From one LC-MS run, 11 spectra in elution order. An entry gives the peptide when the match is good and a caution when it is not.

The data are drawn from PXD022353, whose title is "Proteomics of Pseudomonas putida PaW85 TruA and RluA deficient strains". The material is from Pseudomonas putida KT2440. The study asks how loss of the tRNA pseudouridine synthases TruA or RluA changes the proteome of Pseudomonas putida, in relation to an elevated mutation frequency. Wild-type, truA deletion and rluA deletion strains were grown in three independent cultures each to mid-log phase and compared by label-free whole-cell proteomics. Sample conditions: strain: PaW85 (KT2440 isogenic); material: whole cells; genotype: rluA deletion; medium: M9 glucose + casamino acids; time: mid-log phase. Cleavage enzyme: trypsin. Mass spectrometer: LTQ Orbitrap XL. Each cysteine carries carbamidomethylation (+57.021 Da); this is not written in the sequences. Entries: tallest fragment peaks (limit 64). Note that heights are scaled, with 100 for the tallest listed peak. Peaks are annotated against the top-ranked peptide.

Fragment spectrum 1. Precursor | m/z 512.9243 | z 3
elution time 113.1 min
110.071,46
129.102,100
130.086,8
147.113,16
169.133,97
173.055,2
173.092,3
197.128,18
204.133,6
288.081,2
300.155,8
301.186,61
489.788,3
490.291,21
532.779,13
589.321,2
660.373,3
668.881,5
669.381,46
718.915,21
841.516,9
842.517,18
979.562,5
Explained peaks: y1-H2O = 129.102, y1 = 147.113, y9^2+ = 532.779, y1-NH3 = 130.086, b2 = 173.055, b3 = 288.081, y10^2+ = 589.321
What it could be:
* DGDAIVRPYEAAMK picked at isotope +1 (confidence 0.90)
Bond coverage: 5 of 13
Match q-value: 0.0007
Species: Pseudomonas putida
Precursor neutral mass: 1535.751 Da (M+1 peak)

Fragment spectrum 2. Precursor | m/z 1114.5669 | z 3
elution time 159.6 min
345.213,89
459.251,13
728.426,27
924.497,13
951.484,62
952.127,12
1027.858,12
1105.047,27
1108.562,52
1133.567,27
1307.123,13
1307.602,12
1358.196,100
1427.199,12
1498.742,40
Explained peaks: y25^2+ = 1358.196, y3 = 345.213, parent-NH3^3+ = 1108.562, b27^2+ = 1498.742, y7 = 728.426, y4 = 459.251, b23^2+ = 1307.123
What it could be:
* LFVEHGQEIYNGQIIGLNSRDNDLGVNPTK picked at isotope +1 (confidence 0.40)
* LFIEHGQDIYNGQIIGLNSRDNDLGVNPTK picked at isotope +1 (confidence 0.10)
Precursor neutral mass: 3340.679 Da (M+1 peak)

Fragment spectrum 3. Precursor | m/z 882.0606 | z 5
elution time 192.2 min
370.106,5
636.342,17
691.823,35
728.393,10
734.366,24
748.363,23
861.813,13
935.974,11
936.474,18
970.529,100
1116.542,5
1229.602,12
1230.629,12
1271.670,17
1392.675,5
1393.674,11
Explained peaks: y27^3+ = 970.529, b12^2+ = 691.823, b13^2+ = 748.363, y18^2+ isotope = 936.474, y12 = 1271.670, y12^2+ = 636.342, y18^2+ = 935.974
What it could be:
* NYAEHAKELDNPIPTEPLLFIKPGSCVVPAEGGFKIPAER picked at isotope +2 (confidence 0.60)
Precursor neutral mass: 4405.267 Da (M+2 peak)

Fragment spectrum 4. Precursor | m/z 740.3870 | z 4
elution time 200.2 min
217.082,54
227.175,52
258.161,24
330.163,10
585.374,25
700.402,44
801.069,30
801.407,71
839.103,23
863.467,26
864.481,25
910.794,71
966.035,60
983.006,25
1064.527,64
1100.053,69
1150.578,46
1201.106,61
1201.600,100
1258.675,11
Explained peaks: y21^2+ isotope = 1201.600, y21^3+ isotope = 801.407, y24^3+ = 910.794, y19^2+ = 1100.053, y18^2+ = 1064.527, y21^2+ = 1201.106, internal SE = 217.082, b2 = 227.175, y20^2+ = 1150.578, y21^3+ = 801.069, y7 = 864.481, y17^2+ = 983.006
What it could be:
* LLSEITTAYTEKEDQAGLEALRTFEK picked at isotope +2 (confidence 0.90)
Bond coverage: 7 of 25
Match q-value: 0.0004
Species: Pseudomonas putida
Precursor neutral mass: 2957.519 Da (M+2 peak)

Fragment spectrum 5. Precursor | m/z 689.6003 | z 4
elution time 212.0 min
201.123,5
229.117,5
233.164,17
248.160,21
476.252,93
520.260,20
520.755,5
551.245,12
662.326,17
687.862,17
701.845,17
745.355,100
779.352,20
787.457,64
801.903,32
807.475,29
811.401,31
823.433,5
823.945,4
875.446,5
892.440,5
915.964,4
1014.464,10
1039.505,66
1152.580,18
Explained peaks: y13^2+ = 745.355, y4 = 476.252, b9 = 1039.505, y14^2+ = 801.903, b7 = 811.401, y2 = 248.160, b9^2+ = 520.260, b10 = 1152.580, y5 = 662.326, y12^2+ = 701.845, a2 = 233.164, y7 = 875.446, internal LD = 229.117, internal LS = 201.123, y16^2+ = 915.964
What it could be:
* FLKN(deam)GSYLDLLSSTTTHNVWPMTK picked at isotope +1 (confidence 0.90)
Bond coverage: 10 of 23
Species: Pseudomonas putida
Precursor neutral mass: 2754.372 Da (M+1 peak)

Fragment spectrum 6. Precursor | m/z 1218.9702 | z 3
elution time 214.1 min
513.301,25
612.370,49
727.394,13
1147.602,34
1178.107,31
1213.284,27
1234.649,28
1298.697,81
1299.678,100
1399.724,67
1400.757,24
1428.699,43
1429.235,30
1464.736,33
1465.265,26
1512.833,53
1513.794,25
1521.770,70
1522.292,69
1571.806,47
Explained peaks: b12 = 1299.678, y11 = 1298.697, y27^2+ = 1521.770, y12 = 1399.724, y13 = 1512.833, b6 = 612.370, y21^2+ = 1178.107, y22^2+ = 1234.649, b5 = 513.301, b7 = 727.394
What it could be:
* VDGKLVDACDLISNDATLQIITPKDEEGLEIIR picked at isotope +1 (confidence 0.85)
Bond coverage: 8 of 32
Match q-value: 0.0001
Species: Pseudomonas putida
Precursor neutral mass: 3653.889 Da (M+1 peak)

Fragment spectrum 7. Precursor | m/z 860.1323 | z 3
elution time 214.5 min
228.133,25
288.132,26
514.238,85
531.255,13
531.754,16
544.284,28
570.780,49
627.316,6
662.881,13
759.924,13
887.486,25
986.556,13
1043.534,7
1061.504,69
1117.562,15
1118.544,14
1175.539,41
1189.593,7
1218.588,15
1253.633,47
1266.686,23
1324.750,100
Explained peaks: y13 = 1324.750, b8^2+ = 514.238, b9^2+ = 570.780, b10 = 1253.633, y9 = 887.486, internal NL = 228.133, y10 = 986.556, y13^2+ = 662.881, b10^2+ = 627.316
What it could be:
* HRYEVNNNLLPQLVEAGLVVSGR picked at isotope +1 (confidence 0.55)
Precursor neutral mass: 2577.375 Da (M+1 peak)

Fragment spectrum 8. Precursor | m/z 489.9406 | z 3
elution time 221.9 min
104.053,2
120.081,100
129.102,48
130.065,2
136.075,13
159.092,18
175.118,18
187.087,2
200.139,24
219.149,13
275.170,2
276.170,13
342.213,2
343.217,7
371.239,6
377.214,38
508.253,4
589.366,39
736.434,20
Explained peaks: immonium F = 120.081, y5 = 589.366, y3 = 377.214, y6 = 736.434, y1 = 175.118, y2 = 276.170, immonium M = 104.053
What it could be:
* QMGLSTLFVLTTR picked at isotope +1 (confidence 0.75)
* QM(ox)GLATLFVLTTR picked at isotope +1 (confidence 0.15)
Precursor neutral mass: 1466.800 Da (M+1 peak)

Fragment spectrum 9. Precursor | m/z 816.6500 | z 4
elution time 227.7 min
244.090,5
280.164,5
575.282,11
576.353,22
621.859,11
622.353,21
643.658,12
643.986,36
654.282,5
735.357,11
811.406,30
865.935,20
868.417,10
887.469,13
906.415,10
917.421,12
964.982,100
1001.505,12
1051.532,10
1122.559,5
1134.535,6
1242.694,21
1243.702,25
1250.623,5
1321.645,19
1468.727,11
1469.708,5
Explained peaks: y16^2+ = 964.982, y5 = 622.353, y14^2+ = 865.935, y11 = 1321.645, y7 = 887.469, y16^3+ = 643.658, b10-H2O = 1001.505, b6 = 575.282, y12 = 1468.727, b9 = 906.415, b11 = 1134.535, y10 = 1250.623
What it could be:
* AGFGEITTEIDQAPTVYFAEAYHQQYLAK picked at isotope +2 (confidence 0.90)
Bond coverage: 10 of 28
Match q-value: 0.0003
Species: Pseudomonas putida
Precursor neutral mass: 3262.571 Da (M+2 peak)

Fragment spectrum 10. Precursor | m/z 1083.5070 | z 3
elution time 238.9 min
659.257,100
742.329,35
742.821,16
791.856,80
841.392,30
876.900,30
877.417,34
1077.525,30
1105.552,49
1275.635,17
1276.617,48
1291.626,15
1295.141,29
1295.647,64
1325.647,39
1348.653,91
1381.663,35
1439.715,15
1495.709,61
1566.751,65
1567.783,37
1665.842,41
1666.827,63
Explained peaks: b6 = 659.257, y12 = 1348.653, b14^2+ = 791.856, y14 = 1566.751, y23^2+ isotope = 1295.647, y13 = 1495.709, y10 = 1105.552, y15 = 1665.842, b13^2+ = 742.329, b15^2+ = 841.392, b16^2+ = 876.900, y23^2+ = 1295.141, y11 = 1291.626
What it could be:
* NDEKGDPFINESHVVAFGWGTAEQLVEMK picked at isotope +1 (confidence 0.90)
Bond coverage: 8 of 28
Species: Pseudomonas putida
Precursor neutral mass: 3247.499 Da (M+1 peak)

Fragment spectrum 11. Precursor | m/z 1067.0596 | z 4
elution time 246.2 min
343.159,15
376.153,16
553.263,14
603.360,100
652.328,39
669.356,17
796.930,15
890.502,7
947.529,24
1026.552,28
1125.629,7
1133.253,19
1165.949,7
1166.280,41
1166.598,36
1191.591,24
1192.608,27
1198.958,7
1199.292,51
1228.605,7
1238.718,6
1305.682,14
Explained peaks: y33^3+ isotope = 1199.292, y32^3+ isotope = 1166.280, b7-NH3 = 652.328, y9 = 1026.552, b7 = 669.356, y3 = 376.153, b4 = 343.159, b6-NH3 = 553.263, y33^3+ = 1198.958, y10 = 1125.629, y32^3+ = 1165.949, y11 = 1238.718
What it could be:
* GIGDLNVVVTFAGVTFRPGEYVYADNNGVLVSPKPLKMPE picked at isotope +2 (confidence 0.40)
* GIGDLNVVVTFAGVTFRPGEYVYADNN(deam)GVLVSPKPLKMPE picked at isotope +1 (confidence 0.15)
Precursor neutral mass: 4264.209 Da (M+2 peak)